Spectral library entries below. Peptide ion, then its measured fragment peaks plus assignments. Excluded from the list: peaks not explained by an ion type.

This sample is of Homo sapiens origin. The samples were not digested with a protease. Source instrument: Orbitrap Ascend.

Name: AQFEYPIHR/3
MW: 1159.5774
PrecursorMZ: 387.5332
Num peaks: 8
110.071 13 Imm-H
120.081 100 Imm-F
136.076 47 Imm-Y
175.120 16 y1
261.661 15 y4^2+
312.179 20 y2
522.315 90 y4
685.380 42 y5
Reliability: 0.98

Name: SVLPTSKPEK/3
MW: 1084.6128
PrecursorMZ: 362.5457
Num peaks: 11
129.102 49 y1-18
130.086 10 y1-17
147.113 8 y1
159.113 74 a2
187.108 7 b2
373.209 25 y3
588.335 13 y5
689.383 35 y6
768.424 14 y7-18
786.435 100 y7
899.521 8 y8
Reliability: 0.99

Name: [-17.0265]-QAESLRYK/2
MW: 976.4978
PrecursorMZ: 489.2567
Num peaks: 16
129.102 10 y1-18
136.076 2 Imm-Y
147.113 3 y1
155.081 4 a2
183.077 2 b2
312.119 2 b3
389.216 3 y6-18^2+
398.223 2 y6^2+
466.277 5 y3
579.363 6 y4
666.396 17 y5
668.337 6 b6
777.424 2 y6-18
795.440 4 y6
831.400 5 b7
977.509 100 precursor
Reliability: 0.99